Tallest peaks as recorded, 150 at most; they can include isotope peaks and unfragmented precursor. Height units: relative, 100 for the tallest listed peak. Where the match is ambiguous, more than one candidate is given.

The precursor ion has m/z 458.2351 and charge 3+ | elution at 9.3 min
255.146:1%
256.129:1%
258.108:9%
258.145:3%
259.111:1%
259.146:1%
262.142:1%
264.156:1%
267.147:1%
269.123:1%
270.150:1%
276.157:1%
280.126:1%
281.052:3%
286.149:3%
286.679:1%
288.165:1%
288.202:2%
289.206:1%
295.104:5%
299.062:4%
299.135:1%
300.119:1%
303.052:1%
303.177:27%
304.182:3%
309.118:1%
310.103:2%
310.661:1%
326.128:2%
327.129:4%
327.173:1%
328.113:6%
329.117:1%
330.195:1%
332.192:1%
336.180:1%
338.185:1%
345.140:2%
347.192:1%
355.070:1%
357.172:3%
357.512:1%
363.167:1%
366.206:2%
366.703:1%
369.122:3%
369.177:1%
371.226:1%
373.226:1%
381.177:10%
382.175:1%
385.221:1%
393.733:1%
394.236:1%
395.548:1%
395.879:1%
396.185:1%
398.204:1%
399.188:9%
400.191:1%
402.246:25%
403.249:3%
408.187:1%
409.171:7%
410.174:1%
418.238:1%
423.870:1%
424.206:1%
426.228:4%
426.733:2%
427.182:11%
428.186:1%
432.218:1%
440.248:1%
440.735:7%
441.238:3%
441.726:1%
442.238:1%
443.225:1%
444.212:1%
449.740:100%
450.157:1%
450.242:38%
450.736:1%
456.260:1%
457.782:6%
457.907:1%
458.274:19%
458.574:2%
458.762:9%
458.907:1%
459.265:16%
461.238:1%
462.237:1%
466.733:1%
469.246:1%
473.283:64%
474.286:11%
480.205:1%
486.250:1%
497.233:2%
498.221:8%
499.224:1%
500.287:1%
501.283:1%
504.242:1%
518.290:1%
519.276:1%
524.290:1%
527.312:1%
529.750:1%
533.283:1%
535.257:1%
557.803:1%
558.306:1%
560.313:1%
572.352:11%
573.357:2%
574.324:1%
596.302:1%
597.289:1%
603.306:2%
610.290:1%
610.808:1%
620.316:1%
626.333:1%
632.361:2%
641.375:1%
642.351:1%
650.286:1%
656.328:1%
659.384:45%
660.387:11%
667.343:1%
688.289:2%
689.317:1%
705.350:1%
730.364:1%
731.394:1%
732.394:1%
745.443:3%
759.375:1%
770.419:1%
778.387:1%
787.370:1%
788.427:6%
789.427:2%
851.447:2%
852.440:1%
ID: MGHPVPQSHVQR (prob. 0.90)
Chemical formula: C58H93N21O16S
Peaks accounted for: 286.149 (y_2-NH3), 303.177 (y_2), 304.182 (y_2 iso1), 326.128 (b_3), 385.221 (y_3-NH3), 395.548 (y_10 3+), 395.879 (y_10 3+ iso1), 402.246 (y_3), 403.249 (y_3 iso1), 426.228 (y_7 2+), 426.733 (y_7 2+ iso1), 504.242 (b_5-H2O), 524.290 (y_9 2+), 626.333 (y_5), 851.447 (y_7)
Likely interfering peptide: QESVAVAGR, charge 2, m/z 458.75; its peaks: 258.108 (b_2), 345.140 (b_3), 444.212 (b_4), 473.283 (y_5), 572.352 (y_6), 659.384 (y_7), 788.427 (y_8)

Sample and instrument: The sample was taken from Myxococcus xanthus. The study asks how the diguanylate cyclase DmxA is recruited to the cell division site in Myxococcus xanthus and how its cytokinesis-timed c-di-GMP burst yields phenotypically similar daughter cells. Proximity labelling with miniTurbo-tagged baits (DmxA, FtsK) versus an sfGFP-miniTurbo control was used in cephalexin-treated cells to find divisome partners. Recorded for this sample: material: cells; treatment: biotin 100 µM and cephalexin 35 µg/ml; time: 4 h; medium: 1% CTT liquid medium; extract: streptavidin enrichment of biotinylated proteins, on-bead tryptic digest. The proteins underwent trypsin digestion. Measured on Orbitrap Exploris 480 (HCD).